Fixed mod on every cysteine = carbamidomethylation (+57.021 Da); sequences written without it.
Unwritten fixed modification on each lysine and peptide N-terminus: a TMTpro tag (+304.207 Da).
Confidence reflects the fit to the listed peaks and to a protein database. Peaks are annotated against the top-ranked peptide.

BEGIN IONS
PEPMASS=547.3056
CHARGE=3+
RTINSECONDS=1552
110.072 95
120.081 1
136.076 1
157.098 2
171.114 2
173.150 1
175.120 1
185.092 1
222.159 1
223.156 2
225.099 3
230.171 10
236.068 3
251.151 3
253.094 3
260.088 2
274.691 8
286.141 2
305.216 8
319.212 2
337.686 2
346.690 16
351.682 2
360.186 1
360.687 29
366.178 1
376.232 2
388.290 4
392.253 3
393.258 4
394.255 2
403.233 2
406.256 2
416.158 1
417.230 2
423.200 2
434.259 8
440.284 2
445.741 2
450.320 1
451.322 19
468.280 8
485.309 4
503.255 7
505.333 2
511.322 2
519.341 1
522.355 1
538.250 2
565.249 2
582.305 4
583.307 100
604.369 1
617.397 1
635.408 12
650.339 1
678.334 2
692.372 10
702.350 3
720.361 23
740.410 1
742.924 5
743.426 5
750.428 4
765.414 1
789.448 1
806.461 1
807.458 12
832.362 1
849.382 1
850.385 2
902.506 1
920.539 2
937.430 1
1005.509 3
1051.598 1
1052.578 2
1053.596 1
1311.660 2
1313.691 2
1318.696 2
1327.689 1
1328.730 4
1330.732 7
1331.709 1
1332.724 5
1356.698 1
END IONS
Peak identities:
451.322 y1 +K
274.691 y2 2+ +P
635.408 y3 +S
807.458 y5 +GD
920.539 y6 +L
468.280 b1 +Y
583.307 b2 +D
720.361 b3 +H
360.687 b3 2+
417.230 b4 2+ +L
445.741 b5 2+ +G
1005.509 b6 +D
503.255 b6 2+
617.397 y3-H2O
789.448 y5-H2O
702.350 b3-H2O
351.682 b3-H2O 2+
440.284 a1
692.372 a3
157.098 int. SP-CO
171.114 int. LG
185.092 int. SP
223.156 int. HL-CO
225.099 int. DH-CO
251.151 int. HL
253.094 int. DH
260.088 int. GDS
286.141 int. LGD
366.178 int. DHL
423.200 int. DHLG
110.072 imm H
136.076 imm Y
305.216 whole tag
What it could be: {"YDHLGDSPK": "99%"}
Chemical formula: C61[13C]14H116N14[15N]4O22
Monoisotopic mass: 1638.8863 Da
Mass error: +5.3 ppm
From protein: NADH-ubiquinone oxidoreductase 75 kDa subunit, mitochondrial (Ndufs1, Q91VD9)
Taxon: Mus musculus
Residues whose order the peaks leave open: none

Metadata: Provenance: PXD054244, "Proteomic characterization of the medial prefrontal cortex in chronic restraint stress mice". This one is from Mus musculus. Conditions of this sample: material: medial prefrontal cortex. The protease used was trypsin. The experiment used Orbitrap Fusion Lumos as its mass spectrometer.